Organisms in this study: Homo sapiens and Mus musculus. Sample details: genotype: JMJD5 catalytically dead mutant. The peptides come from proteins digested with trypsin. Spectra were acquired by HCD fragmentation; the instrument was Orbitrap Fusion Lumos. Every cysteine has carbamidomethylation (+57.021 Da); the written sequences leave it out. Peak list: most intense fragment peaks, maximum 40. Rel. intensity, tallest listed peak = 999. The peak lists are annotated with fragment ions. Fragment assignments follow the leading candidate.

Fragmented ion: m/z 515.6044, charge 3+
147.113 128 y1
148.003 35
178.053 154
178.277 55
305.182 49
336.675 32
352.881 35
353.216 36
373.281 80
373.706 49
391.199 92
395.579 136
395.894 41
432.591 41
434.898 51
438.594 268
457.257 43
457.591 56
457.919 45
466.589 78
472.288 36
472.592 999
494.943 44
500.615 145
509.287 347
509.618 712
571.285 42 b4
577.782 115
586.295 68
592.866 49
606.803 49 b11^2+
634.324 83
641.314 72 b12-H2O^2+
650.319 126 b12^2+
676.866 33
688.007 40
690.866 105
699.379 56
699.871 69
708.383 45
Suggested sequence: REREAAEEGLASVK
Match probability: 90%
Mods: none
Error: -2.6 ppm
Explained intensity: 9%
Cleavages seen: 4 of 13
Protein match: Zinc finger protein 839 (ZNF839, A8K0R7)
Observed mass: 1543.791 Da
Order not shown by the fragments: R1-E4, A5-A11